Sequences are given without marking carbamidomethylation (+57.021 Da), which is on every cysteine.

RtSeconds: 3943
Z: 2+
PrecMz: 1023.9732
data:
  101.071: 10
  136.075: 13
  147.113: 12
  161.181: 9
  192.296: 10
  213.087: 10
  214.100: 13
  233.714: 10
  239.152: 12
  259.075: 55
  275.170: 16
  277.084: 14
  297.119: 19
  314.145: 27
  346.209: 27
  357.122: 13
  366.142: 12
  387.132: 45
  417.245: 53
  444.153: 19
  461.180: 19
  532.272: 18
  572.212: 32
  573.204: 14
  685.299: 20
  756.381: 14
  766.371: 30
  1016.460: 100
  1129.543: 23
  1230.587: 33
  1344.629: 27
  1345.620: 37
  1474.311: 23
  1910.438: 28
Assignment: EM(ox)QGQLNTLSYSFDAAQK
Estimated probability: 99%
PTMs: oxidation on M2 | Observed mass: 2045.932 Da | Residues the ladder does not order: E1-M2, Q3-L6, S10-Y11, S12-F13
Identified fragments: 147.113: y1+; 275.170: y2+; 346.209: y3+; 417.245: y4+; 532.272: y5+; 766.371: y7+; 1016.460: y9+; 1129.543: y10+; 1230.587: y11+; 1344.629: y12+; 277.084: b2+; 213.087: b2-CH4SO+; 259.075: b2-H2O+; 387.132: b3-H2O+; 444.153: b4-H2O+; 572.212: b5-H2O+; 573.204: b5-NH3+; 685.299: b6-H2O+; 314.145: internal-QGQ; 461.180: internal-M(ox)QGQ; 101.071: immonium Q; 136.075: immonium Y

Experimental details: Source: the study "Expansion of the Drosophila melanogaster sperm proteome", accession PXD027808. The sample was sourced from Drosophila melanogaster. Conditions of this sample: strain: w1118; material: sperm from seminal vesicles; time: 7 days old; medium: cornmeal medium. Cleaved with trypsin. The measurements were made on Q Exactive.